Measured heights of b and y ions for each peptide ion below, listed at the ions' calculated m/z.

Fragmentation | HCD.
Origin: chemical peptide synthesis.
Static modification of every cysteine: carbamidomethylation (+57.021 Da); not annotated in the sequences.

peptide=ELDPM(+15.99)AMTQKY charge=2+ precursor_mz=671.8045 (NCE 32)
[182.08 27] <y1>
[243.13 16] <b2>
[310.18 55] <y2>
[358.16 7] <b3>
[438.23 11] <y3>
[493.23 100] <y8 2+>
[539.28 31] <y4>
[550.74 4] <y9 2+>
[670.32 11] <y5>
[673.29 5] <b6>
[741.36 25] <y6>
[888.40 32] <y7>
[985.45 80] <y8>
[1100.48 19] <y9>
[1161.53 15] <b10>

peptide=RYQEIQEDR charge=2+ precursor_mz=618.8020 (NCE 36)
[175.12 100] <y1>
[274.13 1] <y4 2+>
[289.14 1] <b4 2+>
[290.15 65] <y2>
[320.17 6] <b2>
[345.68 1] <b5 2+>
[419.19 4] <y3>
[448.23 8] <b3>
[547.25 8] <y4>
[577.27 43] <b4>
[660.33 23] <y5>
[690.36 28] <b5>
[789.37 11] <y6>
[818.42 21] <b6>
[917.43 19] <y7>
[947.46 33] <b7>
[1062.49 54] <b8>
[1080.50 39] <y8>

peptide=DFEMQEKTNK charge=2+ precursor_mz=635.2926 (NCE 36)
[147.11 16] <y1>
[261.16 23] <y2>
[263.10 100] <b2>
[362.20 35] <y3>
[374.20 1] <y6 2+>
[392.15 56] <b3>
[439.72 8] <y7 2+>
[490.30 31] <y4>
[504.24 5] <y8 2+>
[523.19 4] <b4>
[577.78 4] <y9 2+>
[619.34 29] <y5>
[651.24 1] <b5>
[747.40 22] <y6>
[780.29 2] <b6>
[878.44 40] <y7>
[1007.48 22] <y8>
[1009.43 3] <b8>

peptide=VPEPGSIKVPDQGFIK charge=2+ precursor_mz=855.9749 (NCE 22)
[147.11 6] <y1>
[197.13 9] <b2>
[260.20 5] <y2>
[326.17 20] <b3>
[480.25 2] <b5>
[567.28 2] <b6>
[592.35 41] <y5>
[616.36 2] <y11 2+>
[680.36 10] <b7>
[693.39 100] <y13 2+>
[726.38 14] <b14 2+>
[757.91 27] <y14 2+>
[782.92 19] <b15 2+>
[804.43 32] <y7>
[806.44 37] <y15 2+>
[808.46 10] <b8>
[903.49 11] <y8>
[907.52 19] <b9>
[1031.59 8] <y9>
[1119.60 28] <b11>
[1144.67 3] <y10>
[1385.78 9] <y13>
[1451.75 3] <b14>
[1514.82 2] <y14>
[1564.84 2] <b15>

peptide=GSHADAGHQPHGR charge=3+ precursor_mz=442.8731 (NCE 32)
[175.12 14] <y1>
[232.14 13] <y2>
[233.63 10] <y4 2+>
[282.12 8] <b3>
[353.16 16] <b4>
[366.19 6] <y6 2+>
[367.15 7] <b8 2+>
[369.20 14] <y3>
[430.22 8] <y8 2+>
[431.18 8] <b9 2+>
[466.25 100] <y4>
[487.73 8] <y9 2+>
[523.25 16] <y10 2+>
[591.78 8] <y11 2+>
[594.31 12] <y5>
[596.24 11] <b7>

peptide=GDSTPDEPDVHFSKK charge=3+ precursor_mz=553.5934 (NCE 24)
[147.11 3] <y1>
[173.06 6] <b2>
[260.09 3] <b3>
[361.14 5] <b4>
[373.22 3] <y6 2+>
[479.26 2] <y8 2+>
[543.78 5] <y9 2+>
[601.30 3] <y10 2+>
[649.82 100] <y11 2+>
[700.35 7] <y12 2+>
[743.86 8] <y13 2+>
[957.52 2] <y8>